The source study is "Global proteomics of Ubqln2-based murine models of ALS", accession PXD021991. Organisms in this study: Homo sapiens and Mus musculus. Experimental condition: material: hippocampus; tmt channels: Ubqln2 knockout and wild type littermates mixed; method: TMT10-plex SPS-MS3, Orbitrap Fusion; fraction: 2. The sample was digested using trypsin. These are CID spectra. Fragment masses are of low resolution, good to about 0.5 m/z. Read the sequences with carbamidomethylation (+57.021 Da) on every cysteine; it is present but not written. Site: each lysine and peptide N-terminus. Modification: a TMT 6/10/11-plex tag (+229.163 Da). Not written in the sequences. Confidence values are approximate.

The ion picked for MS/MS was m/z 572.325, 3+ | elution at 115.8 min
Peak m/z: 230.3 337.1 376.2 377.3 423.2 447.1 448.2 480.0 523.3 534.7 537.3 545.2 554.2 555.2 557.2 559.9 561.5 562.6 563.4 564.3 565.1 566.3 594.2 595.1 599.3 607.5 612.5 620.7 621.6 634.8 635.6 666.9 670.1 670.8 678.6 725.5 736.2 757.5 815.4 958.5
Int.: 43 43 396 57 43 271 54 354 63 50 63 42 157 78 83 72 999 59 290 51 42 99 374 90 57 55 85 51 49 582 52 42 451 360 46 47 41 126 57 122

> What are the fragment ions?
376.2: y1 +K
447.1: y2 +A
594.2: y3 +F
757.5: y4 +Y
599.3: y8 2+
423.2: b5 2+
958.5: b6 +L
480.0: b6 2+
561.5: b7 2+ +Y
634.8: b8 2+ +F
670.1: b9 2+ +A
566.3: parent-H2O 3+
377.3: y1 M+1
448.2: y2 M+1
595.1: y3 M+1

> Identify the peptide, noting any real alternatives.
CQIDVLYFAK
Posterior probability: 99%
Other contenders: none in contention

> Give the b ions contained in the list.
b5, b6, b7, b8 and b9.

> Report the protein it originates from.
Molybdopterin synthase sulfur carrier subunit (Mocs2, Q9Z224, Mus musculus), residues 5 to 14.